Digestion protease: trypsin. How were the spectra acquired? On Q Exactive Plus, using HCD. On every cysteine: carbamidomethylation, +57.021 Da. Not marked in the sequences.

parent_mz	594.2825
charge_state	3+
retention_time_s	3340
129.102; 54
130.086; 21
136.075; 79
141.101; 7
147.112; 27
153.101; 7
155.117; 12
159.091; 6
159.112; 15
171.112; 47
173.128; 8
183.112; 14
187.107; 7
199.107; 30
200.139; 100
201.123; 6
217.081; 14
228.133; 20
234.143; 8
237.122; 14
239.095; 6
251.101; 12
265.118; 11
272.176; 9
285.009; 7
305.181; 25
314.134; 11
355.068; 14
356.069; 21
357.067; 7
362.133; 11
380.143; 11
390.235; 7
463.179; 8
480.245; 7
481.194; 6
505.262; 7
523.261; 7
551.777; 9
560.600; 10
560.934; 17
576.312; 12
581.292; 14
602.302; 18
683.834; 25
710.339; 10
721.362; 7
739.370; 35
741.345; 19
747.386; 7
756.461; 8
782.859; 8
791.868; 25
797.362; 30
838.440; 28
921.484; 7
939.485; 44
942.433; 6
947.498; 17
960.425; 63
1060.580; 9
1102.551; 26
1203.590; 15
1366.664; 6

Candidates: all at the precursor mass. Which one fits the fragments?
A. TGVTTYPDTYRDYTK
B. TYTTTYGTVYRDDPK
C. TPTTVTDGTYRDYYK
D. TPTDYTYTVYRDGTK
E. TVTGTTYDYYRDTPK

The answer is TPTDYTYTVYRDGTK, option D.

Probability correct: 0.99
Peak assignments: 129.10 y1-H2O, 130.09 y1-NH3, 136.08 immonium Y, 147.11 y1, 171.11 a2, 173.13 internal-TV-CO, 183.11 internal-TV-H2O, 199.11 b2, 201.12 internal-TV, 217.08 internal-TD, 237.12 internal-YT-CO, 265.12 internal-YT, 305.18 y3, 314.13 internal-PTD, 362.13 internal-TDY-H2O, 380.14 internal-TDY, 481.19 internal-TDYT, 551.78 y9^2, 560.60 y14^3, 560.93 y14^3 M+1, 576.31 y5, 602.30 y10^2, 683.83 y11^2, 721.36 y6-H2O, 739.37 y6, 741.35 y12^2, 782.86 y13-H2O^2, 791.87 y13^2, 838.44 y7, 921.48 y8-H2O, 939.49 y8, 1102.55 y9, 1203.59 y10, 1366.66 y11